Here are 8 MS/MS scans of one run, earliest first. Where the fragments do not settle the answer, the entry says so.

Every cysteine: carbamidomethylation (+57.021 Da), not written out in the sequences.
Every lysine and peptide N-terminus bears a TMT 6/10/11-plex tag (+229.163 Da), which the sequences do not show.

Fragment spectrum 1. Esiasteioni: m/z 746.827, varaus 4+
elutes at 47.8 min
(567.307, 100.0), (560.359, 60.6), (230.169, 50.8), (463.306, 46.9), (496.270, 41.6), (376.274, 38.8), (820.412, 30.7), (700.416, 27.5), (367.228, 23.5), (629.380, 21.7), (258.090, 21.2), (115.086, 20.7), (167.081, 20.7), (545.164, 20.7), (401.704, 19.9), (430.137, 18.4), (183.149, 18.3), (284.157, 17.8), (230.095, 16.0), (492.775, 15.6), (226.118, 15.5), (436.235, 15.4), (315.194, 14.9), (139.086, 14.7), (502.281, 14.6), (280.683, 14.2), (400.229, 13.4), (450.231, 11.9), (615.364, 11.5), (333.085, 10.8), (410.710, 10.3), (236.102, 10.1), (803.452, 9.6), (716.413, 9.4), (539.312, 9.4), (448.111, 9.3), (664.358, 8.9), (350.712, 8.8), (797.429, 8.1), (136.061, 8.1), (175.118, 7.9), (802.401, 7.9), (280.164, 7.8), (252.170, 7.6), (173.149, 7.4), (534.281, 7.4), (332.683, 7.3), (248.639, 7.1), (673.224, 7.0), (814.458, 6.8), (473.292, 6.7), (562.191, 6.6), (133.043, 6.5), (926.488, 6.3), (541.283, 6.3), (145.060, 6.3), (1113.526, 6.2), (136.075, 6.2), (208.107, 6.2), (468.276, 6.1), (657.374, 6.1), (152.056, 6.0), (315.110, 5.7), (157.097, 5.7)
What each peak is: immonium C(cam) at 133.043; internal SG at 145.060; internal QP at 226.118; internal PC-CO at 230.095; whole tag at 230.169; b2(2+) at 248.639; internal PC at 258.090; y3(2+) at 280.683; b3(2+) at 284.157; internal PCG at 315.110; y4-H3PO4(2+) at 315.194; b4(2+) at 332.683; internal CGD at 333.085; y5-H3PO4(2+) at 350.712; b1 at 367.228; y1 at 376.274; b6-H3PO4(2+) at 410.710; internal PCGD at 430.137; internal CGDD at 448.111; y2 at 463.306; a2 at 468.276; b2 at 496.270; a3 at 539.312; internal PCGDD at 545.164; y3 at 560.359; b3 at 567.307; y4-H3PO4 at 629.380; b4 at 664.358; internal PCGDDQ at 673.224; y5-H3PO4 at 700.416; y6-H3PO4 at 814.458; b6-H3PO4 at 820.412
Peptide: HEAPSS(ph)PISGQPCGDDQNAS(ph)PSK
Confidence: very likely, 85%
Alternative assignments: HEAPS(ph)SPISGQPCGDDQNAS(ph)PSK (long shot, 15%)
Localization is not certain.

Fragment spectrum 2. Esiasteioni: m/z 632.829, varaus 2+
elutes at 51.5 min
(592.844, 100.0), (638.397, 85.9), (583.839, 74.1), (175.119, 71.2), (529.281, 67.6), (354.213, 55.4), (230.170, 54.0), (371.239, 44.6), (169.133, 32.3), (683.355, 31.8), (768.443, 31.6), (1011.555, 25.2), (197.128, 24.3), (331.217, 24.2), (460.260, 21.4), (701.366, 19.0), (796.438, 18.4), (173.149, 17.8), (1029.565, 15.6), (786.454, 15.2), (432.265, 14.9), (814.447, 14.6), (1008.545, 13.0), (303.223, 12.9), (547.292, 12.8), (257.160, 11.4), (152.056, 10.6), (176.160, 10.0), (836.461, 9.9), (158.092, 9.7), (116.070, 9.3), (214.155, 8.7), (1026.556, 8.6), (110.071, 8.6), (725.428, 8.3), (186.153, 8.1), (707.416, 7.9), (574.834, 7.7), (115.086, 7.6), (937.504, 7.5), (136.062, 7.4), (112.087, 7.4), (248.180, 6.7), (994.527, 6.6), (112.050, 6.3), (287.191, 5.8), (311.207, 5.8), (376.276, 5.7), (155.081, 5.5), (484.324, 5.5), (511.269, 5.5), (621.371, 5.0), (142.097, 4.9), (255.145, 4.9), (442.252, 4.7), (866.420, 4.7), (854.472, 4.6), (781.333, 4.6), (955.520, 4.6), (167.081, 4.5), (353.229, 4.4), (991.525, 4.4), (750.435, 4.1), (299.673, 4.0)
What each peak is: immonium R-NH3 at 112.087; internal PG at 155.081; y1-NH3 at 158.092; internal PV-CO at 169.133; y1 at 175.119; internal PV at 197.128; whole tag at 230.170; y2-NH3 at 257.160; a1 at 303.223; b1 at 331.217; y3-H2O at 353.229; y3-NH3 at 354.213; y3 at 371.239; a2 at 432.265; b2-H2O at 442.252; b2 at 460.260; y4 at 484.324; b3-H3PO4 at 529.281; precursor-H3PO4(2+) at 583.839; y6-NH3 at 621.371; y6 at 638.397; b5-H3PO4 at 683.355; y7-H3PO4 at 707.416; b5 at 781.333; b6-H3PO4 at 796.438; y8-H3PO4 at 836.461
Peptide: TES(ph)PGIPVR
Confidence: near certain, 98%
Alternative assignments: none found

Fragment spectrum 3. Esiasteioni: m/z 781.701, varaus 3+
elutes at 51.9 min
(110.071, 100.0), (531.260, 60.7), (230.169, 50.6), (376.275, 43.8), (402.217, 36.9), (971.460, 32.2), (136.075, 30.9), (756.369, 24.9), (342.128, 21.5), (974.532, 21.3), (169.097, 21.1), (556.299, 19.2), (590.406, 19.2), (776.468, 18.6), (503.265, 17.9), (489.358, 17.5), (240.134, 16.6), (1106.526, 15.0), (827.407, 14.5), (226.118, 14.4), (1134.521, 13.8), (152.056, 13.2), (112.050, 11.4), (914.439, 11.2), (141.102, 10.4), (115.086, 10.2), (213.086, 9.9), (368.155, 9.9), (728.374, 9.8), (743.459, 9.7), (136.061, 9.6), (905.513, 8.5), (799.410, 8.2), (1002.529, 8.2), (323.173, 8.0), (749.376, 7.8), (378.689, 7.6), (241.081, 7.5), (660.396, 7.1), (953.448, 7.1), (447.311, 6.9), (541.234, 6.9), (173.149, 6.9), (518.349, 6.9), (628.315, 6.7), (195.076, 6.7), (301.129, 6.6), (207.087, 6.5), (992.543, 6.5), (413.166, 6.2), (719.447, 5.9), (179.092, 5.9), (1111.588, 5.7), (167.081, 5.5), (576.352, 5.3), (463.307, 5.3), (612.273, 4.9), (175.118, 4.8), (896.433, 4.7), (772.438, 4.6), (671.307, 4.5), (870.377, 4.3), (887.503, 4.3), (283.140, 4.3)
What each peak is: immonium H at 110.071; immonium Y at 136.075; internal PQ at 226.118; whole tag at 230.169; internal YH at 301.129; internal DEP at 342.128; y1 at 376.275; b2 at 402.217; y2 at 489.358; a3 at 503.265; b3 at 531.260; y8-H3PO4(2+) at 556.299; y3 at 590.406; b4 at 628.315; y4 at 719.447; a5 at 728.374; b5 at 756.369; y5 at 776.468; a6 at 799.410; b6 at 827.407; y6-H2O at 887.503; b7-H2O at 896.433; y6 at 905.513; b7 at 914.439; b8-H2O at 953.448; b8 at 971.460; y7-H3PO4 at 974.532; a9 at 1106.526; y8-H3PO4 at 1111.588; b9 at 1134.521
Peptide: GDEPQASGYHS(ph)EGETLK
Confidence: near certain, 99%
Alternative assignments: none found

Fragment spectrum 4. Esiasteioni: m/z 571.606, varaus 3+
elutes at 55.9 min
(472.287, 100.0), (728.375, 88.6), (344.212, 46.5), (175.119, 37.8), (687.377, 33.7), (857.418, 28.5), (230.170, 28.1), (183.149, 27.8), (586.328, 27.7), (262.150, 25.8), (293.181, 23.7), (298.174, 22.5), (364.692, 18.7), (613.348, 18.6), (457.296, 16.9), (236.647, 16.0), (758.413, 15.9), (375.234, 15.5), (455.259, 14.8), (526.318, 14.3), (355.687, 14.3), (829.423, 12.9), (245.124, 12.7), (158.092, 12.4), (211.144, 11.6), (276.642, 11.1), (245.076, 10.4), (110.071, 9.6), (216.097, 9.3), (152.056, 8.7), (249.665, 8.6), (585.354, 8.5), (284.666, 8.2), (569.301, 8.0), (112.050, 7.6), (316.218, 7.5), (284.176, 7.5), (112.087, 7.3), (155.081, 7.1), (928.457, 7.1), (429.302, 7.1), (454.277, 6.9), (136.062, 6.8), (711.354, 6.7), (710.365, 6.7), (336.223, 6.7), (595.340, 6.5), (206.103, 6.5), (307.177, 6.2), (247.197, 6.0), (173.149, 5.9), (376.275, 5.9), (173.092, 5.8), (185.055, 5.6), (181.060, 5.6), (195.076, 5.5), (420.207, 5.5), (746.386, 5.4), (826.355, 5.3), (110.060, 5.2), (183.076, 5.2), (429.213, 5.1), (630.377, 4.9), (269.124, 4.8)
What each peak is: immonium R-NH3 at 112.087; internal AT-H2O at 155.081; y1-NH3 at 158.092; internal AT at 173.092; y1 at 175.119; internal PI-CO at 183.149; internal PI at 211.144; internal TN at 216.097; whole tag at 230.170; y4(2+) at 236.647; internal DE at 245.076; y2-NH3 at 245.124; y2 at 262.150; y5-H2O(2+) at 284.666; internal PIS at 298.174; a1 at 316.218; b1 at 344.212; y3 at 375.234; a2 at 429.302; y4-H2O at 454.277; y4-NH3 at 455.259; b2 at 457.296; y4 at 472.287; b3-H3PO4 at 526.318; y5-NH3 at 569.301; y5 at 586.328; b4-H3PO4 at 613.348; y6 at 687.377; b5-H3PO4 at 728.375; y7 at 758.413; b5 at 826.355; b6-H3PO4 at 857.418; b7-H3PO4 at 928.457
Peptide: NLS(ph)SDEATNPISR
Confidence: likely, 80%
Alternative assignments: NLSS(ph)DEATNPISR (long shot, 20%)
Localization is not certain.

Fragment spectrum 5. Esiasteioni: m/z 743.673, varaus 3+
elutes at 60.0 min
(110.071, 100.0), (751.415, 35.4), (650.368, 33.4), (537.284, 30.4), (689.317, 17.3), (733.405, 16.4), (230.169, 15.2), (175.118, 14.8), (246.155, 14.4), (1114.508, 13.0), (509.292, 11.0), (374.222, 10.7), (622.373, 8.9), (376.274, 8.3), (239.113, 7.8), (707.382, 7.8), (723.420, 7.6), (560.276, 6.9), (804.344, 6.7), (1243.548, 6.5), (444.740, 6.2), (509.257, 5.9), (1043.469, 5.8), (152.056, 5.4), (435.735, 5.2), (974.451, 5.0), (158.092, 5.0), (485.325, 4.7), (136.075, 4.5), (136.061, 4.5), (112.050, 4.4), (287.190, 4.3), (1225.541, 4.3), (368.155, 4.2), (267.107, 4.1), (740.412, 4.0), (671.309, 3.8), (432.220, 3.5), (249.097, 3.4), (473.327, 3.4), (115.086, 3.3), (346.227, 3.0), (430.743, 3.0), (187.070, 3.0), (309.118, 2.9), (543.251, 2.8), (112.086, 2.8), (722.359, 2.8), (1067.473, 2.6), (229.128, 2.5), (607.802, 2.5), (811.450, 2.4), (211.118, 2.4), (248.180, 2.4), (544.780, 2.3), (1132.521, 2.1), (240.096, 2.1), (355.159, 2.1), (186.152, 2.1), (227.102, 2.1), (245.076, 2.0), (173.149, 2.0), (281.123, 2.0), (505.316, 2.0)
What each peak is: immonium H at 110.071; immonium R-NH3 at 112.086; immonium Y at 136.075; y1-NH3 at 158.092; y1 at 175.118; internal GE at 187.070; internal TH-CO at 211.118; y2-NH3 at 229.128; whole tag at 230.169; internal TH at 239.113; internal DE at 245.076; y2 at 246.155; internal HE-H2O at 249.097; internal HE at 267.107; b1 at 287.190; a2 at 346.227; internal THE at 368.155; b2 at 374.222; y4 at 432.220; b6-H2O(2+) at 435.735; b6(2+) at 444.740; b7(2+) at 509.257; a3 at 509.292; b3 at 537.284; y5-NH3 at 543.251; b8(2+) at 544.780; y5 at 560.276; b10-H3PO4(2+) at 607.802; a4 at 622.373; b4 at 650.368; y6-H2O at 671.309; y6 at 689.317; a5 at 723.420; b5-H2O at 733.405; b5 at 751.415; y7 at 804.344; y9 at 974.451; y10-H3PO4 at 1043.469; y11-H3PO4 at 1114.508; y12-H3PO4 at 1243.548
Peptide: GSYLTHEAS(ph)GLDEQGEAR
Confidence: near certain, 99%
Alternative assignments: none found

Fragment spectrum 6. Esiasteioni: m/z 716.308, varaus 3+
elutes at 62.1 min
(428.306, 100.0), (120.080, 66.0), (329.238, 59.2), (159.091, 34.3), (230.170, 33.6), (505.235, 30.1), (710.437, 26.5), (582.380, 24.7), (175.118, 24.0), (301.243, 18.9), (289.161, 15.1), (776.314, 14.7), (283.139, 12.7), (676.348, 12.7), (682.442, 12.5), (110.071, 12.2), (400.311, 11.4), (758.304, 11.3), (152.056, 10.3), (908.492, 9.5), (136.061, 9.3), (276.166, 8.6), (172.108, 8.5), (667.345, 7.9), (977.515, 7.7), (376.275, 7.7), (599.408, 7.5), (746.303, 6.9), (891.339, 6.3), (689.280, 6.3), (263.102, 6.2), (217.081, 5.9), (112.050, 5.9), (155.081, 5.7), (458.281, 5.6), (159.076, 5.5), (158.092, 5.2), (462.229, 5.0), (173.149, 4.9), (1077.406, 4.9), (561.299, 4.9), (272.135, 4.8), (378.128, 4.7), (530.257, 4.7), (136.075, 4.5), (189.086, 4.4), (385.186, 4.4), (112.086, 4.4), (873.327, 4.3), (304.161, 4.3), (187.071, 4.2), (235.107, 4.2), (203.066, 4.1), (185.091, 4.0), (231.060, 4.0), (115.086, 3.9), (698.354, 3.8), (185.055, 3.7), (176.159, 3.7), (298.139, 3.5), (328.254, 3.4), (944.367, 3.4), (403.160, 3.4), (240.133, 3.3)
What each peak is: immonium R-NH3 at 112.086; immonium F at 120.080; internal PG at 155.081; y1-NH3 at 158.092; internal DA-CO at 159.076; y1 at 175.118; internal DS-H2O at 185.055; internal DA at 187.071; internal SE-CO at 189.086; internal DS at 203.066; internal SE at 217.081; whole tag at 230.170; internal DD at 231.060; internal FD-CO at 235.107; internal FD at 263.102; y2-NH3 at 272.135; internal PGQ at 283.139; y2 at 289.161; a1 at 301.243; b1 at 329.238; internal FDD at 378.128; a2 at 400.311; b2 at 428.306; y4 at 505.235; b4 at 582.380; a5 at 682.442; y6-H3PO4 at 689.280; b5 at 710.437; y7-H3PO4 at 776.314; y8-H3PO4 at 891.339; y10-H3PO4 at 1077.406
Peptide: VVPGQFDDADSS(ph)DSENR
Confidence: likely, 80%
Alternative assignments: VVPGQFDDADS(ph)SDSENR (long shot, 15%)
Localization is not certain.

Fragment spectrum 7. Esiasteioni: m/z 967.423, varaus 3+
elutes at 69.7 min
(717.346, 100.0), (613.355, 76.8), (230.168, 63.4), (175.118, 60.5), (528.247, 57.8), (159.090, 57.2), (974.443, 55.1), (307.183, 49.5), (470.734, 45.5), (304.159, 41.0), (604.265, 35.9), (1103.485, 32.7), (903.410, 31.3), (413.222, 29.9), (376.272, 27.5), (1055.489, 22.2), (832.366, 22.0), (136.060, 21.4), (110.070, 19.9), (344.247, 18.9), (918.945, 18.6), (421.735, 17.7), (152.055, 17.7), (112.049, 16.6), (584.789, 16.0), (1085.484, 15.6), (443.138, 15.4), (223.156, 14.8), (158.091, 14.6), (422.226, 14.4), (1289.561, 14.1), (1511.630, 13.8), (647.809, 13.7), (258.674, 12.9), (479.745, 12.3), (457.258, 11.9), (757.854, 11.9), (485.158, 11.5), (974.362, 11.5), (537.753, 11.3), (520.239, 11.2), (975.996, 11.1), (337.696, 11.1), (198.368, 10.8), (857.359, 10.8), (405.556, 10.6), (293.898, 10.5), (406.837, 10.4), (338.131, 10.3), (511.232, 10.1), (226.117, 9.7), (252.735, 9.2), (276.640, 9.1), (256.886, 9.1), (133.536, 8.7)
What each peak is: y1-NH3 at 158.091; immonium W at 159.090; y1 at 175.118; whole tag at 230.168; y2 at 304.159; b4-H3PO4(2+) at 307.183; b6-H3PO4(2+) at 413.222; internal PDDD at 443.138; b7-H3PO4(2+) at 470.734; b8-H3PO4(2+) at 528.247; b9-H3PO4(2+) at 584.789; y5 at 604.265; b4-H3PO4 at 613.355; y6 at 717.346; y7 at 832.366; y8 at 903.410; y9 at 974.443; b8-H3PO4 at 1055.489; y10-H2O at 1085.484; y10 at 1103.485; y11 at 1289.561
Peptide: RSAS(ph)PDDDLGSSNWEAADLGNEER
Confidence: very likely, 90%
Alternative assignments: RS(ph)ASPDDDLGSSNWEAADLGNEER (long shot, 5%)
Localization is not certain.

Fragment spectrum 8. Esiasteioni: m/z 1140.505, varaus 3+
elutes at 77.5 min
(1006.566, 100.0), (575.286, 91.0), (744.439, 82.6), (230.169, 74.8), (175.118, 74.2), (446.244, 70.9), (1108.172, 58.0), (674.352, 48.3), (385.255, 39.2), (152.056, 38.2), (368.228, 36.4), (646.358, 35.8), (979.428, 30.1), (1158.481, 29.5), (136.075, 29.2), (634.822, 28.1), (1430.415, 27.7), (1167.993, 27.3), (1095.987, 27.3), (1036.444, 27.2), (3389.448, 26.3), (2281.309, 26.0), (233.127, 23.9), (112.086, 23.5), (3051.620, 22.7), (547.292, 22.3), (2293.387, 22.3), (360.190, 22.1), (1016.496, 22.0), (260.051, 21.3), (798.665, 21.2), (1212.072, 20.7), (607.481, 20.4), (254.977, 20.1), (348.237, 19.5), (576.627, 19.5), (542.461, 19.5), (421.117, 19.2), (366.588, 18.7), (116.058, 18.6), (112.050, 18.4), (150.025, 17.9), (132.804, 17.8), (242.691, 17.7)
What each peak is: immonium R-NH3 at 112.086; immonium Y at 136.075; y1 at 175.118; whole tag at 230.169; internal YVP at 360.190; y3-NH3 at 368.228; y3 at 385.255; b2 at 446.244; a3 at 547.292; b3 at 575.286; b11-H3PO4(2+) at 634.822; a4 at 646.358; b4 at 674.352; y6 at 744.439; y8 at 1006.566; b18-H3PO4(2+) at 1036.444; b20-H3PO4(2+) at 1158.481
Peptide: TDEVPAGGSRS(ph)EAEDEDDEDYVPYVPLR
Confidence: toss-up, 60%
Alternative assignments: TDEVPAGGS(ph)RSEAEDEDDEDYVPYVPLR (long shot, 25%)
Localization is not certain.

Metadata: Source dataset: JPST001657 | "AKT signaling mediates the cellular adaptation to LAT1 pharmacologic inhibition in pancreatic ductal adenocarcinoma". Sample source (organism): Homo sapiens. The study asks how pancreatic cancer cells adapt to pharmacologic inhibition of the amino acid transporter LAT1. MIA PaCa-2 cells were treated with the LAT1 inhibitor JPH203, and a second experiment combined it with the AKT inhibitor MK-2206. Each experiment is one TMT-multiplexed set: the phosphoproteomics set was enriched by IMAC and run as several fractions, and the combination set was run as two runs. Digested with trypsin. The peptides were measured on Q Exactive.